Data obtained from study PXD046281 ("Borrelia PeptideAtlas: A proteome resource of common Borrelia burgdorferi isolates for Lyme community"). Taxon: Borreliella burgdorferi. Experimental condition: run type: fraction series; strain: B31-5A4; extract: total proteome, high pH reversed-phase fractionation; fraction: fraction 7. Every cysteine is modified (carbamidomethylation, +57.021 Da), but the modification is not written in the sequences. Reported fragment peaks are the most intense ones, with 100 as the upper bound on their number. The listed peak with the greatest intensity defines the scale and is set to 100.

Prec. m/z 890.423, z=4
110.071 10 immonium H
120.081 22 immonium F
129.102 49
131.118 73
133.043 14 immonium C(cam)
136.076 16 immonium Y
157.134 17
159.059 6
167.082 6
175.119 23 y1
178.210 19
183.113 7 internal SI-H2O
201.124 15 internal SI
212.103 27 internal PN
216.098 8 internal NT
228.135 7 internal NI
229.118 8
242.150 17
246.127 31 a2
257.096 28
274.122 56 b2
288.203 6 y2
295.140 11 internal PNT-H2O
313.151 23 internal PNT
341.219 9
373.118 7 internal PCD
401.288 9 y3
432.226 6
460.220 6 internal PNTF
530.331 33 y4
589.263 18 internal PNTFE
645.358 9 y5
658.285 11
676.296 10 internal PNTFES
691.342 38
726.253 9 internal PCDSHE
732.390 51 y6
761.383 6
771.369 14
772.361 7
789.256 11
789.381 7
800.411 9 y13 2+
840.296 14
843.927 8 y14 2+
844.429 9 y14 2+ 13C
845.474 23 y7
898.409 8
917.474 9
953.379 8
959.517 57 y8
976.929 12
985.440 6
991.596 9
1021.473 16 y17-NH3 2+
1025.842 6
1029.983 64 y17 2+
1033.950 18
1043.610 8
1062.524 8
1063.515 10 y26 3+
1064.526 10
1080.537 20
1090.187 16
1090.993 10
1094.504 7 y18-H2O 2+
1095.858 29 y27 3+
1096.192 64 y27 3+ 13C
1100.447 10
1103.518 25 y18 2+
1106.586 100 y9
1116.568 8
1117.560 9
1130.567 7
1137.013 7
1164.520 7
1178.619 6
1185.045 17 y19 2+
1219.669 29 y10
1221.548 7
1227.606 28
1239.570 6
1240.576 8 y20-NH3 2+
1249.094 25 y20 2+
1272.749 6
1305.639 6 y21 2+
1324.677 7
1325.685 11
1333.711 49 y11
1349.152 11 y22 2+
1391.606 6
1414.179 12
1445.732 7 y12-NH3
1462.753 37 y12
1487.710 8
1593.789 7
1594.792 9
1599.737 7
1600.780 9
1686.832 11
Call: ICPNTFESIKYFPCDSHENIFNISDEILR (almost certain)
Chemical formula: C158H236N40O50S2
Monoisotopic mass: 3557.6595 Da
Intensity explained: 60%
Bonds covered: 22 of 28
Order taken from the database: I1-C2, N4-E7, P13-D15